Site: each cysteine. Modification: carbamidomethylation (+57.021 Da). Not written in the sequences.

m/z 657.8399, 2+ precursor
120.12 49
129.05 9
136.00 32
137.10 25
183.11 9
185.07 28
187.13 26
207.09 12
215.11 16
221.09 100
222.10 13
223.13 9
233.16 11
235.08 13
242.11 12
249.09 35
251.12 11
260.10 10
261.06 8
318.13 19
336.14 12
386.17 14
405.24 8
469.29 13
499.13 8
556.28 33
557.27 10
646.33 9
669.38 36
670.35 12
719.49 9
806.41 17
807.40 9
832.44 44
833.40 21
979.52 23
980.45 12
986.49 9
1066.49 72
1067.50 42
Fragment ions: 120.12 = imm. F | 136.00 = imm. Y | 185.07 = y1 | 221.09 = a2 | 242.11 = y2 | 249.09 = b2 | 318.13 = b3-H2O | 336.14 = b3 | 469.29 = y4 | 556.28 = y5 | 557.27 = y5 isotope | 646.33 = b5 | 669.38 = y6 | 670.35 = y6 isotope | 832.44 = y7 | 833.40 = y7 isotope | 979.52 = y8 | 980.45 = y8 isotope | 1066.49 = y9 | 1067.50 = y9 isotope
Suggested sequence: TFSFYLSNIGR[Label:13C(6)15N(4)] 99%
Mods: a heavy SILAC label on R11
Chemical formula: C55[13C]6H89N11[15N]4O17
Monoisotopic mass: 1313.6644 Da
Explained intensity: 71%
Bonds covered: 8 of 10
Protein: RNA polymerase II elongation factor ELL (ELL, P55199)
Neutral mass: 1313.665 Da
Order not fixed by the main ion series: T1-F2, N8-I9

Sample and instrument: Source species: Homo sapiens. The experiment used Orbitrap Fusion as its mass spectrometer. Fragment masses are of low resolution, good to about 0.5 m/z.